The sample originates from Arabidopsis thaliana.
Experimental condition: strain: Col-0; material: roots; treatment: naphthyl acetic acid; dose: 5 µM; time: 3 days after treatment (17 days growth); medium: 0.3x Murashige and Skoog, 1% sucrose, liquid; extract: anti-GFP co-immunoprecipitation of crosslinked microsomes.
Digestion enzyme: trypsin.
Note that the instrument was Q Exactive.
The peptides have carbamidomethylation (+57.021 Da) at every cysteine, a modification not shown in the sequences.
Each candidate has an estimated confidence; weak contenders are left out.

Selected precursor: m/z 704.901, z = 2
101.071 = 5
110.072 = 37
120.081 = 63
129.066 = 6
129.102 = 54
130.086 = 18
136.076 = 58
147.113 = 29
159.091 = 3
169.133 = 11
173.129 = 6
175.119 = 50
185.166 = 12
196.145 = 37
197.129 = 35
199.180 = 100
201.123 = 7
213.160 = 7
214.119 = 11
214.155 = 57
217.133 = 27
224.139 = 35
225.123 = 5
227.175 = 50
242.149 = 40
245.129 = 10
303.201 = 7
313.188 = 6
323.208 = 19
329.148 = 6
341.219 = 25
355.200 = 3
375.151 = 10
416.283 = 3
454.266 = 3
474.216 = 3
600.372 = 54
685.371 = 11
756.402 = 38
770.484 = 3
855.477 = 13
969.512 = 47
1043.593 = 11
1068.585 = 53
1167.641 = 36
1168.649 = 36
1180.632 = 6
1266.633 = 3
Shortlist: {"QLVVNVAYSFLR": "confident, 99%"}
Chemical formula: C66H105N17O17; Share of listed intensity explained: 54%; Bonds covered: 7 of 11; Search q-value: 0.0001; Observed mass: 1407.787 Da
Identified fragments:
- 175.12: y1
- 685.37: y5
- 756.40: y6
- 855.48: y7
- 969.51: y8
- 1068.59: y9
- 1167.64: y10
- 242.15: b2
- 341.22: b3
- 224.14: b2-H2O
- 225.12: b2-NH3
- 323.21: b3-H2O
- 101.07: a1
- 214.16: a2
- 185.17: internal LV-CO
- 213.16: internal LV
- 214.12: internal VN
- 313.19: internal VVN
- 120.08: immonium F
- 136.08: immonium Y
- 1168.65: y10 isotope